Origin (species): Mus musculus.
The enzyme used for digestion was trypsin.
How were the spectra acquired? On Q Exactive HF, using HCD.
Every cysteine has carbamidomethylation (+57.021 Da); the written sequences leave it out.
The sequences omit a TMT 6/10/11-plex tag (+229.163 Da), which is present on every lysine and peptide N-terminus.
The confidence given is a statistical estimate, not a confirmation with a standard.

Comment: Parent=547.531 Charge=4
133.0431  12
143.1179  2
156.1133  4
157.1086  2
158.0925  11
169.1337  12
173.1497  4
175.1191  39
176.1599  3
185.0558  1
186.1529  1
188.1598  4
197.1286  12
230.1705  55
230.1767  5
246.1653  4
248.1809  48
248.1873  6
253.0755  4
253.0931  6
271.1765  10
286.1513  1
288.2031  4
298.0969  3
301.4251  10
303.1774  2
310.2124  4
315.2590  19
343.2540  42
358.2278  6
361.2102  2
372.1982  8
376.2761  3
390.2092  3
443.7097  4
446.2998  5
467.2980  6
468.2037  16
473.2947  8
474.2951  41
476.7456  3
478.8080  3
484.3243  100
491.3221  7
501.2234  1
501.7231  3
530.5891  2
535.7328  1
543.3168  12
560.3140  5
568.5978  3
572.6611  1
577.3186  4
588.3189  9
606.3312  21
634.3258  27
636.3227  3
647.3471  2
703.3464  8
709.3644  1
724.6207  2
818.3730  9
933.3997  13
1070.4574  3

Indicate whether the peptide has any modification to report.
Nope.

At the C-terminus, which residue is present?
Arginine, R.

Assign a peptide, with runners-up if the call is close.
IMCHDDDDKDPVLR
Certainty: 99%

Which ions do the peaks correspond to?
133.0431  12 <Imm-C(cam)>
143.1179  2 <n/a>
156.1133  4 <n/a>
157.1086  2 <y1-H2O>
158.0925  11 <y1-NH3>
169.1337  12 <int(PV-CO)>
173.1497  4 <n/a>
175.1191  39 <y1>
176.1599  3 <n/a>
185.0558  1 <n/a>
186.1529  1 <n/a>
188.1598  4 <n/a>
197.1286  12 <int(PV)>
230.1705  55 <cleaved tag>
230.1767  5 <n/a>
246.1653  4 <n/a>
248.1809  48 <n/a>
248.1873  6 <n/a>
253.0755  4 <n/a>
253.0931  6 <int(HD)>
271.1765  10 <y2-NH3>
286.1513  1 <n/a>
288.2031  4 <y2>
298.0969  3 <int(CH)>
301.4251  10 <n/a>
303.1774  2 <n/a>
310.2124  4 <int(PVL)>
315.2590  19 <a1>
343.2540  42 <b1>
358.2278  6 <n/a>
361.2102  2 <n/a>
372.1982  8 <n/a>
376.2761  3 <n/a>
390.2092  3 <n/a>
443.7097  4 <b5(2+)>
446.2998  5 <a2>
467.2980  6 <y4-NH3>
468.2037  16 <n/a>
473.2947  8 <int(DK)>
474.2951  41 <b2>
476.7456  3 <n/a>
478.8080  3 <y6(2+)>
484.3243  100 <y4>
491.3221  7 <n/a>
501.2234  1 <b6(2+)>
501.7231  3 <n/a>
530.5891  2 <n/a>
535.7328  1 <n/a>
543.3168  12 <n/a>
560.3140  5 <n/a>
568.5978  3 <b10(3+)>
572.6611  1 <n/a>
577.3186  4 <n/a>
588.3189  9 <int(DDK)>
606.3312  21 <a3>
634.3258  27 <b3>
636.3227  3 <n/a>
647.3471  2 <n/a>
703.3464  8 <int(DDDK)>
709.3644  1 <n/a>
724.6207  2 <n/a>
818.3730  9 <n/a>
933.3997  13 <n/a>
1070.4574  3 <n/a>

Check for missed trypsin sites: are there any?
Missed cleavage count: 1; located after K9.